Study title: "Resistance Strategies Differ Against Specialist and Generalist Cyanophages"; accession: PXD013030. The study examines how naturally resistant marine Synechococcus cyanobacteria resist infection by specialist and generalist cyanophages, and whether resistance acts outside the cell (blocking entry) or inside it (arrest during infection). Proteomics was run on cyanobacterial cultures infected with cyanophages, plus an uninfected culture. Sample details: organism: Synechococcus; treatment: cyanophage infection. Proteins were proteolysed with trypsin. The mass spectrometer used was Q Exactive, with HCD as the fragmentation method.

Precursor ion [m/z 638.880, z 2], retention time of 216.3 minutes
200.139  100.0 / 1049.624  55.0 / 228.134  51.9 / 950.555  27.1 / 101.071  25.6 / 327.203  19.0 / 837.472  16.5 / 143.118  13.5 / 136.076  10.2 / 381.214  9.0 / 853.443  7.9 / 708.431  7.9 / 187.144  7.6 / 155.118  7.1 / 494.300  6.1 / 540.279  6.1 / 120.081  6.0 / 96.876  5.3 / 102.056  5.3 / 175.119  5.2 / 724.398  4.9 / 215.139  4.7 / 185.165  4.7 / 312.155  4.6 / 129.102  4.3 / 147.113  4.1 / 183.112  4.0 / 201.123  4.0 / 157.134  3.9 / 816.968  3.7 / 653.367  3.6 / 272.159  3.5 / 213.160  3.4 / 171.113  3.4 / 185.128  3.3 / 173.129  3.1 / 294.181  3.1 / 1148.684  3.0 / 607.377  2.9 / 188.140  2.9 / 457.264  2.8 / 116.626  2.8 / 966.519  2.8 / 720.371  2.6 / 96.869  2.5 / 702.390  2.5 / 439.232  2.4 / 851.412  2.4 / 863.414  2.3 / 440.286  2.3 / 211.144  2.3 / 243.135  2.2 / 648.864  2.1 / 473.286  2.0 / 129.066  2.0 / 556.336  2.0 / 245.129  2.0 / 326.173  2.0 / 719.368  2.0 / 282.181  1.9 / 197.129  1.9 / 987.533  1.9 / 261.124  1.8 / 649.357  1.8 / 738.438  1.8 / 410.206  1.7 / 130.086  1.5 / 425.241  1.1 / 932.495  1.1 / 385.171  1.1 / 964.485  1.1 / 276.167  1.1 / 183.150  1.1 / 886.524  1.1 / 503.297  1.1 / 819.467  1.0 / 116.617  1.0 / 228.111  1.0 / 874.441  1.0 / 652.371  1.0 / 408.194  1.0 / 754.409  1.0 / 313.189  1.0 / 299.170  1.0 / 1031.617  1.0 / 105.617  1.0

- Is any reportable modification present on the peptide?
  Yes, it is modified: carbamidomethylation on the N-terminus.

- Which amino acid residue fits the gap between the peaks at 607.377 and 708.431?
  The spacing of 101.054 matches threonine (T), whose residue mass is 101.048.

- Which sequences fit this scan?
  1. (+57.02)-AVVLETLLSFK (confidence 85%)

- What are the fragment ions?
  a1 101.071, E immonium 102.056, F immonium 120.081, b1 129.066, y1-H2O 129.102, y1-NH3 130.086, y1 147.113, internal-LS-CO 173.129, internal-LS-H2O 183.112, internal-VL-CO 185.165, internal-TL-CO 187.144, internal-TL-H2O 197.129, a2 200.139, internal-LS 201.123, internal-VL 213.160, internal-TL 215.139, b2 228.134, internal-LE 243.135, y2 294.181, b3 327.203, y3 381.214, b4 440.286, internal-LETL 457.264, y4 494.300, y5 607.377, b6-H2O 652.371, y6 708.431, y7-H2O 819.467, y7 837.472, y8 950.555, y9-H2O 1031.617, y9 1049.624, y10 1148.684

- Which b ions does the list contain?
  b1, b2, b3 and b4.

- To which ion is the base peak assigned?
  It is a2 at m/z 200.139: the first 2 residues (AV), charge 1+, minus CO.

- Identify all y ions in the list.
  y1, y2, y3, y4, y5, y6, y7, y8, y9 and y10.